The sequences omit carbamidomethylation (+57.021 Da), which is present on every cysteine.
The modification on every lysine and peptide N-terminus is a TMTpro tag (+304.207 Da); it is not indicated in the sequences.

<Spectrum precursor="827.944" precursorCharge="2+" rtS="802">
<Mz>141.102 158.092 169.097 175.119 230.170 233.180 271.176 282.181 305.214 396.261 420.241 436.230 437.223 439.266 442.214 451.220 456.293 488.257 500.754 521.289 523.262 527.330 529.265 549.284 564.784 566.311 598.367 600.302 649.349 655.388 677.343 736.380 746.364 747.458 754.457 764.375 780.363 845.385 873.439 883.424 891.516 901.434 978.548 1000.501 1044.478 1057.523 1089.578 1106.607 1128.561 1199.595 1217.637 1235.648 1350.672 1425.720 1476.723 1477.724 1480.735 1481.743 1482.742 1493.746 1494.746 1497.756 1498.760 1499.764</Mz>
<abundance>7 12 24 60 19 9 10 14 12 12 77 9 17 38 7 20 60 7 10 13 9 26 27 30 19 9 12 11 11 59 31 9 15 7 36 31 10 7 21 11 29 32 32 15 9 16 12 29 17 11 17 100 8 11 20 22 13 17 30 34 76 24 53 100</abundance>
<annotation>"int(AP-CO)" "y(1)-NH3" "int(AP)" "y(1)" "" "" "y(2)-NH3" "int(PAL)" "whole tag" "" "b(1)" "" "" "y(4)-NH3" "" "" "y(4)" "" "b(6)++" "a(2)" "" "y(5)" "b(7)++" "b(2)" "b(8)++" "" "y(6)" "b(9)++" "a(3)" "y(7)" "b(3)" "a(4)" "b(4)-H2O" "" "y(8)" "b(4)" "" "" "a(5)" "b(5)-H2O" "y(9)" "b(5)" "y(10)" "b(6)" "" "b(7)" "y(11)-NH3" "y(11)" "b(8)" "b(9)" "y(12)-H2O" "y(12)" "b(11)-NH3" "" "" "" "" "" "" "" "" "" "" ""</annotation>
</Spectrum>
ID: DEQSHVGAAPALR, 99%
PTMs: only the fixed ones; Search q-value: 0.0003; Neutral mass: 1653.873 Da; Order taken from the database: P10-L12

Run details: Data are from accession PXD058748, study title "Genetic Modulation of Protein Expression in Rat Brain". The sample was taken from Rattus norvegicus. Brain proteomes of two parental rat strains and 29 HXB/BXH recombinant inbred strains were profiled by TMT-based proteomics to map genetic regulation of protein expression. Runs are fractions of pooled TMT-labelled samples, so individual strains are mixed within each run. Recorded for this sample: material: whole brain. Cleaved with trypsin. Fragment spectra were generated by HCD and measured on Orbitrap Fusion.